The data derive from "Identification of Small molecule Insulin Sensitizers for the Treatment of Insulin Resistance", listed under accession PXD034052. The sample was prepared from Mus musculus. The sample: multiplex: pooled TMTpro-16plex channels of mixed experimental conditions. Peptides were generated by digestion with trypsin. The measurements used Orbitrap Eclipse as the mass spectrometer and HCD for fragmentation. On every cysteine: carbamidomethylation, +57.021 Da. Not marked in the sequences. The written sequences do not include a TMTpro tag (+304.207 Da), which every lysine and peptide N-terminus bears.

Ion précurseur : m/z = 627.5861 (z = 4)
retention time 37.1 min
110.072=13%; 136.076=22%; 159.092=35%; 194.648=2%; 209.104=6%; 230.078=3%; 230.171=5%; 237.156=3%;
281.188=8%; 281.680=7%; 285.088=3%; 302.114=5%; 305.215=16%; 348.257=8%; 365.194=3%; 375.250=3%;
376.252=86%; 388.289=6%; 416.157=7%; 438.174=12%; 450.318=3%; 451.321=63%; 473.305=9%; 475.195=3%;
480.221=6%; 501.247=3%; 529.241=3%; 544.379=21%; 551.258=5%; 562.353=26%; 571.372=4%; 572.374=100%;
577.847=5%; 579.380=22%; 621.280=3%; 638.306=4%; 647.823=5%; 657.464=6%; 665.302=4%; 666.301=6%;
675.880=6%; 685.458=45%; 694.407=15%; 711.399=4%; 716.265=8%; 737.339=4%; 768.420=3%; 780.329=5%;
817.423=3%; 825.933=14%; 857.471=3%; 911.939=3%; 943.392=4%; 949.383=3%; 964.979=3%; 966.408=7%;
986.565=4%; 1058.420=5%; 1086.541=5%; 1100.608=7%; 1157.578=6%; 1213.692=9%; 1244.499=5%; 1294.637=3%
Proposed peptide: APVIWDNIHANDYDQK, probability 99%
PTMs: only the fixed ones
Calculated monoisotopic mass: 2506.3102 Da
Precursor mass error: +2.0 ppm
Cleavages seen: 14 of 15
From protein: Protein O-GlcNAcase (Oga, Q9EQQ9)
Observed mass: 2506.315 Da
Residues the ladder does not order: W5-D6
Fragment ions: 110.072: imm H; 136.076: imm Y; 159.092: imm W; 209.104: int. HA; 230.078: int. DN; 281.680: y2-NH3(2+); 302.114: int. WD; 305.215: whole tag; 348.257: a1; 365.194: int. NIH; 376.252: b1; 416.157: int. WDN; 438.174: int. HAND; 451.321: y1; 473.305: b2; 480.221: int. DNIH; 529.241: int. IWDN; 544.379: a3; 562.353: y2-NH3; 572.374: b3; 579.380: y2; 647.823: y8(2+); 657.464: a4; 675.880: b9(2+); 685.458: b4; 694.407: y3; 711.399: b10(2+); 768.420: b11(2+); 817.423: b12-NH3(2+); 825.933: b12(2+); 857.471: y4; 911.939: y12(2+); 964.979: b14(2+); 986.565: b6; 1086.541: y6; 1100.608: b7; 1157.578: y7; 1213.692: b8; 1294.637: y8